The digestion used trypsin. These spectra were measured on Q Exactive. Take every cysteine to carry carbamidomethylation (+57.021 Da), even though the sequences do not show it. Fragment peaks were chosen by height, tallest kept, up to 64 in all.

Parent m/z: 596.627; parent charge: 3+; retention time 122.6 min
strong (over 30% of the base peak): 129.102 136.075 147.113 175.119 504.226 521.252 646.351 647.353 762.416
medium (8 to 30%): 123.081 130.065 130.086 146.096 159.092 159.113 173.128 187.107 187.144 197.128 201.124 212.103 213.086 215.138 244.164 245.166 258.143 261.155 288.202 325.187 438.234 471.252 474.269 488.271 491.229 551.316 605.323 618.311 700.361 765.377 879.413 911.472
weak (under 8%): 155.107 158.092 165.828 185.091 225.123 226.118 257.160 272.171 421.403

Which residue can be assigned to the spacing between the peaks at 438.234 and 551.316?
Measured gap 113.082 versus residue mass 113.084: a match to leucine or isoleucine (L/I).

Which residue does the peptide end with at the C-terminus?
That is lysine (K).

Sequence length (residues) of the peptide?
The peptide is 14 residues long.

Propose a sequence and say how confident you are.
KFMNPFNM[Oxidation]PNLYQK 0.99

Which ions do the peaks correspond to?
147.11 y1, 438.23 y3, 551.32 y4, 762.42 y6, 521.25 b4, 618.31 b5, 765.38 b6, 879.41 b7, 129.10 y1-H2O, 130.09 y1-NH3, 257.16 y2-H2O, 258.14 y2-NH3, 504.23 b4-NH3, 325.19 internal PNL, 136.08 imm Y

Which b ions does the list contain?
b4, b5, b6 and b7.

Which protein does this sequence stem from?
Stress-induced-phosphoprotein 1 (EGK_06072, A0A8J8XQF6, Macaca mulatta), residues 170 to 183 (not unique: other genes encoding it, 1).

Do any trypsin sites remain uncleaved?
1, namely after K1.